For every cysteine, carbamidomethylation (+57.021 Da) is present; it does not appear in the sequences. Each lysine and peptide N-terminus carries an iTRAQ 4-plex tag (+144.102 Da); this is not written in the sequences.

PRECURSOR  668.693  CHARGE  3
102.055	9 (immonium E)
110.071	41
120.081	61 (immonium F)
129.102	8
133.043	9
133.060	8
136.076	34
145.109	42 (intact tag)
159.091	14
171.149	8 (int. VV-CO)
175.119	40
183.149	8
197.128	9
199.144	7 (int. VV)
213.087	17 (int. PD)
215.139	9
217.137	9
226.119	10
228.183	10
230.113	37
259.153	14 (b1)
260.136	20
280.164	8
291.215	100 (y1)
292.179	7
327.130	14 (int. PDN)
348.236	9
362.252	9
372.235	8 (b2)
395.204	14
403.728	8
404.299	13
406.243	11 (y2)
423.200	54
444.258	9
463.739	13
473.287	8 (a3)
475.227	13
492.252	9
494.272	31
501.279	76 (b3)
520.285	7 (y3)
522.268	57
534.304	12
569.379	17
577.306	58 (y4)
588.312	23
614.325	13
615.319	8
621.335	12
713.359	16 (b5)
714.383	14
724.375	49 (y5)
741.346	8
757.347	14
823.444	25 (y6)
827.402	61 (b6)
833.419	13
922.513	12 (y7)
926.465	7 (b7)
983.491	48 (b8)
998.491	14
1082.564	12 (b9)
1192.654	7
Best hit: NLEPDNVGVVVFGNDK
ID confidence: confident
Modifications: only the fixed ones
Formula: C83[13C]6H142N22[15N]2O28
Calculated mass: 2003.0567 Da
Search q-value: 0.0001
Protein match: ATP synthase F(1) complex subunit alpha, mitochondrial (Atp5f1a, Q03265)
Species: Mus musculus
Observed mass: 2003.057 Da
Cleavage: one end was not made by the enzyme
Stretches of unproven order: P4-D5

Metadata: This one is from Mus musculus. Sample conditions: material: sperm; itraq mix: Cmtm4 knockout and wild type. Digestion was done with trypsin. Note that the instrument was Q Exactive.